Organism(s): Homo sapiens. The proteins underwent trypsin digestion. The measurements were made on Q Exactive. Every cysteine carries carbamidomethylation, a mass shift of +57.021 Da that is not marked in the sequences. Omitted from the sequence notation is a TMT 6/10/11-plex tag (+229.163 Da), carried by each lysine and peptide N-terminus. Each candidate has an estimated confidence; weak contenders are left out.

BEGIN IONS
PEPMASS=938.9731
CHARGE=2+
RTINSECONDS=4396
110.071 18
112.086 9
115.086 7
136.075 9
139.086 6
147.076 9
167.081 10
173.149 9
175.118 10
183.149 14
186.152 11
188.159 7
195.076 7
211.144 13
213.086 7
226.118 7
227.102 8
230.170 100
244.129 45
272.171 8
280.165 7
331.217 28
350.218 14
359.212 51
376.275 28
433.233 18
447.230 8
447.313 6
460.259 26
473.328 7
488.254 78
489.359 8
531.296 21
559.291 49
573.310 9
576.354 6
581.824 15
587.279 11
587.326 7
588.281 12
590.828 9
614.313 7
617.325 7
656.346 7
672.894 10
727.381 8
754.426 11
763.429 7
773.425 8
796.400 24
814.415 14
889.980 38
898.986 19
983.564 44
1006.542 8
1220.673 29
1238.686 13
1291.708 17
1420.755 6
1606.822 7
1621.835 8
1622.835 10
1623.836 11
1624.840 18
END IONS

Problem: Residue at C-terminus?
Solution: Q = glutamine.

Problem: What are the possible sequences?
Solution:
- EEAPAS[Phospho]PLRPLYPQ (prob. 0.99)

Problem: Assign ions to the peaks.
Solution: immonium R-NH3 at 112.09, immonium Y at 136.08, y1 at 147.08, internal PL-CO at 183.15, internal PL at 211.14, y2-H2O at 226.12, y2-NH3 at 227.10, tag ion at 230.17, y2 at 244.13, a1 at 331.22, b1 at 359.21, a2 at 460.26, b2 at 488.25, a3 at 531.30, b3 at 559.29, b9-H3PO4²⁺ at 581.82, y5 at 617.33, b4 at 656.35, b5 at 727.38, y6 at 773.43, b6-H3PO4 at 796.40, prec-H3PO4²⁺ at 889.98, y8 at 983.56, b8-H3PO4 at 1006.54, y11-H3PO4 at 1220.67, y12-H3PO4 at 1291.71, y13-H3PO4 at 1420.76

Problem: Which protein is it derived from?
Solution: Forkhead box protein K1 (FOXK1, P85037), residues 208 to 221.